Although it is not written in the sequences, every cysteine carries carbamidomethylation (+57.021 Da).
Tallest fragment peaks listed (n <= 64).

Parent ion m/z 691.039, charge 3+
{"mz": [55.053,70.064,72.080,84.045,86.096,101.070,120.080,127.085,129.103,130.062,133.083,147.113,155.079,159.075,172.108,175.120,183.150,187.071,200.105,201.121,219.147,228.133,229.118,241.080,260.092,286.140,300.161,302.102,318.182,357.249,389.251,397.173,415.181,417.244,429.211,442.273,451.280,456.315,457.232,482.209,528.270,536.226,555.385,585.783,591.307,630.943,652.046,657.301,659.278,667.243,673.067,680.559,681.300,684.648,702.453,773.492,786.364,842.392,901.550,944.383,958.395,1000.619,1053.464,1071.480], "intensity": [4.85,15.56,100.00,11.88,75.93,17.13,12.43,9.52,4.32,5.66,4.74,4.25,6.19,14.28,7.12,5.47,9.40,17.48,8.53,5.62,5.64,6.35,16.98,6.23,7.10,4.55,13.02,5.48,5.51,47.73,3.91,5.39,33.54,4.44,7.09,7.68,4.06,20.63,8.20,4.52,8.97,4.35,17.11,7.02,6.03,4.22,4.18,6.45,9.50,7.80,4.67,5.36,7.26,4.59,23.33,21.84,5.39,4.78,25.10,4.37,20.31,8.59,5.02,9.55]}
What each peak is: y1 +K = 147.11, y3 +PI = 357.25, y4 +V = 456.32, y5 +V = 555.39, y6 +F = 702.45, y7 +A = 773.49, y8 +Q = 901.55, y8 2+ = 451.28, y9 +V = 1000.62, b2 +DA = 187.07, b3 +L = 300.16, b4 +D = 415.18, b5 +I = 528.27, b6 +E = 657.30, b7 +E = 786.36, b9 +GD = 958.40, b10 +L = 1071.48, y1-H2O = 129.10, b4-H2O = 397.17, b10-H2O = 1053.46, a2 = 159.08, int. QA-CO = 172.11, int. QA = 200.11, int. LD-CO = 201.12, int. VQ = 228.13, int. LD = 229.12, int. GDL = 286.14, int. AFV = 318.18, imm P = 70.06, imm V = 72.08, imm E-H2O = 84.05, imm L/I = 86.10, imm Q = 101.07, imm F = 120.08
Match: DALDIEEGDLVQAFVVPIK
How sure: very high
Runners-up: -
PTMs: none
Formula: C94H151N21O31
Calculated monoisotopic mass: 2070.0885 Da
Intensity explained: 77%
Backbone bonds with an ion: 15 of 18
Order taken from the database: D1-A2, G8-D9, P17-I18

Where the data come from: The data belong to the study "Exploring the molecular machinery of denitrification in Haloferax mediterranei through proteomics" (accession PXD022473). Material from Haloferax mediterranei ATCC 33500 was analysed. Membrane pellet solubilised with Triton X-100, enriched by DEAE-Sepharose then Q-Sepharose; TCA precipitation, reduction, alkylation, trypsin in-solution digestion, C18 desalting; Agilent 1290 LC with AdvanceBio peptide mapping column, 6550 QTOF, positive ESI, Auto MS/MS top 20. Recorded for this sample: strain: R-4 (ATCC 33500); material: membrane fraction (detergent micelles); genotype: wild type; treatment: anaerobic with 50 mM nitrate (denitrifying); time: 6 days anaerobic incubation; medium: 20% salt water with 0.5% yeast extract; extract: Triton X-100 solubilised membrane proteins; method: reversed-phase peptide LC, positive ESI QTOF, Auto MS/MS. Digestion enzyme: trypsin. Fragmentation: CID.